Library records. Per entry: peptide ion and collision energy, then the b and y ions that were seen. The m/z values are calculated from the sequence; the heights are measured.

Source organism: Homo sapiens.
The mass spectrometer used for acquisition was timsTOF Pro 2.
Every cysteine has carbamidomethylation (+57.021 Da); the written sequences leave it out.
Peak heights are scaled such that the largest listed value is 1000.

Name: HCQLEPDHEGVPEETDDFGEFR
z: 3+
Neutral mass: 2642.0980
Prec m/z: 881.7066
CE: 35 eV
m/z | Relative intensity | Ion
882.3790 | 1000 | y15++
573.7353 | 974 | b9++
651.7802 | 941 | b11++
602.2460 | 868 | b10++
671.2833 | 728 | y11++
322.1874 | 721 | y2+
298.0968 | 651 | b2+
1146.4633 | 507 | b9+
509.2140 | 482 | b8++
829.3492 | 482 | b14++
426.1554 | 463 | b3+
1173.5115 | 445 | y20++
539.2395 | 379 | b4+
1068.4342 | 349 | b18++
988.4189 | 342 | y17++
880.3618 | 334 | b7+
1253.5269 | 323 | y21++
986.4214 | 312 | y8+
1497.6492 | 312 | y13+
765.3348 | 250 | b6+
1341.5593 | 206 | y11+
885.3737 | 195 | y7+
1302.5532 | 188 | b11+
668.2820 | 180 | b5+
770.3468 | 162 | y6+

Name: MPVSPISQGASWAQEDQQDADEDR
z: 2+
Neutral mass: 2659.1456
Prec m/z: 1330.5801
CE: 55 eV
m/z | Relative intensity | Ion
968.4870 | 1000 | b10+
848.3381 | 815 | y7+
1091.4236 | 808 | y9+
840.4284 | 731 | b8+
625.3378 | 677 | b6+
976.3967 | 477 | y8+
1419.5619 | 323 | y12+

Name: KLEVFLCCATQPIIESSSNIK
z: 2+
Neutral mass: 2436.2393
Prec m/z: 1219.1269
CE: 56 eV
m/z | Relative intensity | Ion
877.4625 | 1000 | y8+
635.3359 | 983 | y6+
1121.5482 | 905 | b9+
461.2718 | 767 | y4+
764.3785 | 741 | y7+
617.3657 | 664 | b5+
730.4498 | 543 | b6+
1087.5994 | 517 | y10+
470.2973 | 491 | b4+
890.4804 | 396 | b7+
1316.7056 | 190 | y12+

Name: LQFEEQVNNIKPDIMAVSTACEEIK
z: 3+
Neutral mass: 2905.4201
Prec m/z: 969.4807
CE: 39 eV
m/z | Relative intensity | Ion
959.9843 | 1000 | y17++
1066.5399 | 1000 | y19++
937.4295 | 883 | y8+
389.2183 | 843 | b3+
389.2395 | 837 | y3+
778.3912 | 762 | b13++
1107.5350 | 762 | y10+
874.4305 | 698 | b7+
1017.0057 | 675 | y18++
850.3975 | 639 | y7+
518.2609 | 605 | b4+
672.3513 | 605 | b11++
775.3621 | 605 | b6+
1333.1460 | 564 | y23++
1036.4979 | 558 | y9+
1259.6013 | 494 | b22++
846.4208 | 436 | y15++
1102.5164 | 436 | b9+
1215.6005 | 436 | b10+
647.3035 | 389 | b5+
1259.6118 | 384 | y22++
782.3733 | 337 | y14++
678.3127 | 238 | y5+
1343.6954 | 209 | b11+

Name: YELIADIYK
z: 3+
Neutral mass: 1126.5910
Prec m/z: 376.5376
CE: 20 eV
m/z | Relative intensity | Ion
722.4083 | 1000 | y6+
609.3243 | 793 | y5+
482.7711 | 659 | y8++
818.4294 | 592 | b7+
835.4924 | 542 | y7+
406.1973 | 447 | b3+
361.7078 | 246 | y6++
418.2498 | 112 | y7++

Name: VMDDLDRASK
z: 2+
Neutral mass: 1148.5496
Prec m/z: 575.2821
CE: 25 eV
m/z | Relative intensity | Ion
919.4479 | 1000 | y8+
231.1162 | 954 | b2+
576.3100 | 484 | y5+
305.1819 | 324 | y3+
916.4193 | 318 | b8+
1050.4884 | 242 | y9+
234.1448 | 236 | y2+

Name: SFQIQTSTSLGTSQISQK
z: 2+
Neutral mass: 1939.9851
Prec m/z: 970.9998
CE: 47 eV
m/z | Relative intensity | Ion
791.4258 | 1000 | y7+
275.1714 | 908 | y2+
363.1663 | 849 | b3+
848.4472 | 763 | y8+
604.3090 | 684 | b5+
475.2875 | 599 | y4+
1236.6431 | 566 | y12+
476.2504 | 526 | b4+
1337.6907 | 460 | y13+
362.2034 | 441 | y3+
705.3566 | 434 | b6+
1465.7493 | 434 | y14+
690.3781 | 355 | y6+
961.5313 | 335 | y9+
1048.5634 | 322 | y10+

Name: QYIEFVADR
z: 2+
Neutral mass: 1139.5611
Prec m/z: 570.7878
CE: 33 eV
m/z | Relative intensity | Ion
736.3624 | 1000 | y6+
607.3198 | 677 | y5+
460.2514 | 292 | y4+
361.1830 | 238 | y3+
849.4465 | 238 | y7+
851.4298 | 184 | b7+
1012.5098 | 144 | y8+

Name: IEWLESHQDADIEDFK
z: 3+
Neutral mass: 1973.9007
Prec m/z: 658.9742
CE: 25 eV
m/z | Relative intensity | Ion
866.8943 | 1000 | y14++
931.4156 | 415 | y15++
773.8546 | 381 | y13++
717.3126 | 329 | y12++
243.1339 | 282 | b2+
662.7938 | 280 | b11++
512.2484 | 268 | b8++
651.3348 | 237 | y5+
542.2973 | 234 | b4+
605.2804 | 230 | b10++
294.1812 | 190 | y2+
569.7618 | 189 | b9++
1138.5164 | 177 | b9+
671.3399 | 176 | b5+
837.3989 | 169 | y7+
1080.4844 | 161 | y9+
429.2133 | 155 | b3+
609.2753 | 154 | y10++
652.7913 | 150 | y11++
766.3618 | 148 | y6+
952.4258 | 147 | y8+
841.3707 | 143 | b14++
538.2507 | 137 | y4+
1217.5433 | 133 | y10+
1437.6644 | 125 | b12+
783.8572 | 112 | b13++
1324.5804 | 82 | b11+
758.3719 | 56 | b6+